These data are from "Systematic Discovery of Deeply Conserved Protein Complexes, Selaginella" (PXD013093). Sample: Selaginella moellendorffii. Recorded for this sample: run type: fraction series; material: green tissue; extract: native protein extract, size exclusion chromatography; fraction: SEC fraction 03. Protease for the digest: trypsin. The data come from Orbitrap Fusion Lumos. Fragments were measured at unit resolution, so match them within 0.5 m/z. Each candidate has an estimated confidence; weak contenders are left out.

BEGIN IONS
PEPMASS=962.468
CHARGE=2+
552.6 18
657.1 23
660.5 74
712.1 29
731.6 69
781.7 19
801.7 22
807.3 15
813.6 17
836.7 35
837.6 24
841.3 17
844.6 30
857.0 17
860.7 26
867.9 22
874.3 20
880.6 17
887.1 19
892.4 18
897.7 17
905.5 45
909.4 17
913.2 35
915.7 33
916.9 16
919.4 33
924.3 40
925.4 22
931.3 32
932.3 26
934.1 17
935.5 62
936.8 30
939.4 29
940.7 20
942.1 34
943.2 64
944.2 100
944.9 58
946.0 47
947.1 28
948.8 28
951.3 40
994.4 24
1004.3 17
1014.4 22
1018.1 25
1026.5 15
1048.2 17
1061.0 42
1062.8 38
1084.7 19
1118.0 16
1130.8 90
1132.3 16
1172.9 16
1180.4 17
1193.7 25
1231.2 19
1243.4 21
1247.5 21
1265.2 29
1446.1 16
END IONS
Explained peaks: y6 (660.5) | y7 (731.6) | y8 (844.6) | y9-H2O (897.7) | y9 (915.7) | y9 M+1 (916.9) | y11 (1130.8) | b11 (1193.7)
Match: AETEYTVSQALAAQEANK
Match confidence: probable
Formula: C81H130N22O32
Cleavages seen: 5 of 17
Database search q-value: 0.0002
Precursor neutral mass: 1922.921 Da